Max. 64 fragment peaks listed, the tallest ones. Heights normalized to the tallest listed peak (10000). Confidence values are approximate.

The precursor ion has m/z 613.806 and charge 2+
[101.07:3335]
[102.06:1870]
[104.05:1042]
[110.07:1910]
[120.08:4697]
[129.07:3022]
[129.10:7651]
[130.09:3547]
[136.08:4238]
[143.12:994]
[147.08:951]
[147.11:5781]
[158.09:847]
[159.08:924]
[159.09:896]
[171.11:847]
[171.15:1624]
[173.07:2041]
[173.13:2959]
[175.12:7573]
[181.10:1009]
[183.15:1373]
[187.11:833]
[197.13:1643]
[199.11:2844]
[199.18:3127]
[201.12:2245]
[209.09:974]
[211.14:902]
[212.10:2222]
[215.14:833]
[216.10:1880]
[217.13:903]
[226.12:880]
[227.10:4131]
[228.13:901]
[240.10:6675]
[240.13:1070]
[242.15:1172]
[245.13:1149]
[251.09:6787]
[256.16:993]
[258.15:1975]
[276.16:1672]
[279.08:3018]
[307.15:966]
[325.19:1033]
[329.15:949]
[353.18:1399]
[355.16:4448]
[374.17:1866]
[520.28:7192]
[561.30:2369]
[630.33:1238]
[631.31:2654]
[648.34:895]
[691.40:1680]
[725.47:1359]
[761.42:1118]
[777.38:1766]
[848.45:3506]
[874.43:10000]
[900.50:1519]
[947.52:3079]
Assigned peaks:
* 147.11 = y1 +K
* 276.16 = y2 +E
* 520.28 = y4 +PF
* 648.34 = y5 +Q
* 777.38 = y6 +E
* 874.43 = y7 +P
* 240.10 = b2 +(pyro)-QQ
* 353.18 = b3 +L
* 129.10 = y1-H2O
* 130.09 = y1-NH3
* 258.15 = y2-H2O
* 630.33 = y5-H2O
* 631.31 = y5-NH3
* 212.10 = a2
* 325.19 = a3
* 355.16 = int PEQ
* 374.17 = int PFE
* 101.07 = Imm-Q
* 102.06 = Imm-E
* 120.08 = Imm-F
Best candidate: (pyro)-QQLPEQPFEK
Reliability: confident
Other candidates: none
Monoisotopic mass: 1225.5979 Da; Share of listed intensity explained: 46%; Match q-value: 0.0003; Protein: 28S rRNA (cytosine(4447)-C(5))-methyltransferase (NOP2, P46087); Species: Homo sapiens; Order not fixed by the main ion series: Q1-Q2, P7-F8

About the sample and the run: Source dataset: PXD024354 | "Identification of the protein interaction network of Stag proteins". Sample organism: Homo sapiens. Conditions of this sample: strain: HCT116 RAD21-mAID-mClover OsTIR1; material: chromatin-bound protein immunoprecipitate. Protein cleavage by trypsin. These spectra were measured on Q Exactive. Multiply charged fragments may be listed at their singly charged m/z, since the data were charge-deconvoluted.